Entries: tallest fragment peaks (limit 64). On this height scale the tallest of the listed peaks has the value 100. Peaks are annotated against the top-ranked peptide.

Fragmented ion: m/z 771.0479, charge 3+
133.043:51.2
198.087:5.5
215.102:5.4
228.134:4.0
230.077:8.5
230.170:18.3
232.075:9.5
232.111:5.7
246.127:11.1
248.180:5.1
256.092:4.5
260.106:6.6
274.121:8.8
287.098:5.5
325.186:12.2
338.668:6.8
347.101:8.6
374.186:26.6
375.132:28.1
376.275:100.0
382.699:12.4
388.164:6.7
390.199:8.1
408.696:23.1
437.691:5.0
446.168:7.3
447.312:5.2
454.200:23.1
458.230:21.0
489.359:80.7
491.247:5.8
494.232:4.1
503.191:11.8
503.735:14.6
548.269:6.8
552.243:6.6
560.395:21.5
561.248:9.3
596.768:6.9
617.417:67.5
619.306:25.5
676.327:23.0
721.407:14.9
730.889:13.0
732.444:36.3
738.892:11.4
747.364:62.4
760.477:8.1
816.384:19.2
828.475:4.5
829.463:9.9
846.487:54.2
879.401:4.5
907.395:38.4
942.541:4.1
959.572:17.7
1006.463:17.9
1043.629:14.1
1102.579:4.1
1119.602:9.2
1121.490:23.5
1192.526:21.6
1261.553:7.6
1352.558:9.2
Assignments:
y1	376.275
y2	489.359
y4	617.417
b6	747.364
y6	846.487
Imm-C(cam)	133.043
b7	907.395
y5	732.444
C[Carbamidomethyl]VD internal	375.132
b4	619.306
b9	1121.490
b5	676.327
b10	1192.526
y3	560.395
tag ion	230.170
b8	1006.463
y7	959.572
C[Carbamidomethyl]LND internal	503.191
C[Carbamidomethyl]L-CO internal	246.127
y6-NH3	829.463
AC[Carbamidomethyl] internal	232.075
y8	1119.602
b11	1352.558
C[Carbamidomethyl]L internal	274.121
DAC[Carbamidomethyl] internal	347.101
ND internal	230.077
b1	390.199
AC[Carbamidomethyl]VD internal	446.168
b3	548.269
C[Carbamidomethyl]LN internal	388.164
C[Carbamidomethyl]V internal	260.106
b2	491.247
C[Carbamidomethyl]V-CO internal	232.111
NDG internal	287.098
VD internal	215.102
y6-H2O	828.475
a7	879.401
y7-NH3	942.541
y8-NH3	1102.579
LN internal	228.134
First choice: [TMT6plex]-C[Carbamidomethyl]TGAGAC[Carbamidomethyl]VDAC[Carbamidomethyl]LNDGALK[TMT6plex]
ID confidence: confident, 99%
Mods: a TMT 6/10/11-plex tag on the N-terminus, carbamidomethylation on C1, carbamidomethylation on C7, carbamidomethylation on C11 and a TMT 6/10/11-plex tag on K18 | Theoretical neutral mass: 2310.1172 Da | Cleavages seen: 17 of 17 | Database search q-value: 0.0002 | Protein match: CoB--CoM heterodisulfide reductase iron-sulfur subunit A family protein (E8L03_01880, A0ABX6NAY8) | Location: 561-578 | Measured neutral mass: 2310.122 Da | Order not shown by the fragments: none

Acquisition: The specimen is from Oceanidesulfovibrio marinus. Experimental condition: run type: fraction series; strain: CS1; material: cells. Cleaved with trypsin. Instrument and fragmentation method: Q Exactive Plus, HCD.